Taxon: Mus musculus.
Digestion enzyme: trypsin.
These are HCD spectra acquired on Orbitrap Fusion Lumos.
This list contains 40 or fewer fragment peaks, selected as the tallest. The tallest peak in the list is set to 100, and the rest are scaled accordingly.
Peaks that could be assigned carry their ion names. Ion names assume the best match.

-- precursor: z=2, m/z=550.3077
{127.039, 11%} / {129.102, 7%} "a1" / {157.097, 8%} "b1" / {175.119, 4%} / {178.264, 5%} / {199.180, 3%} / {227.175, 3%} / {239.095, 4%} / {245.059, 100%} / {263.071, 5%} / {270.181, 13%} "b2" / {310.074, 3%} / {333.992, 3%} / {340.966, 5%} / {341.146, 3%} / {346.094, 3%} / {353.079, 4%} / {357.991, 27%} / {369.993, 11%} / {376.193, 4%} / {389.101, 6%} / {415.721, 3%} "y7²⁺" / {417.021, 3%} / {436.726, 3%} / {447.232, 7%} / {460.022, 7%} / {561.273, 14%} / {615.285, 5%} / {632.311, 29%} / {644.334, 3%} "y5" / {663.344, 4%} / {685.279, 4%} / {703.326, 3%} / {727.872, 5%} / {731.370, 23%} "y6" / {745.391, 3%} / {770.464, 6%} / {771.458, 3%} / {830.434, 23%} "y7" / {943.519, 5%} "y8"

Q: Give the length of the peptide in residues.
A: Length: 9 residues.

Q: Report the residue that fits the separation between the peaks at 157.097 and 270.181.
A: The observed gap, 113.084, agrees with the residue mass of leucine or isoleucine (L/I), 113.084.

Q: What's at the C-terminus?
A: Residue: lysine (K).

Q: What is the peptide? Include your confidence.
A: [Carbamyl]-LIVSEDRPK (prob. 85%) / anything else (prob. 15%)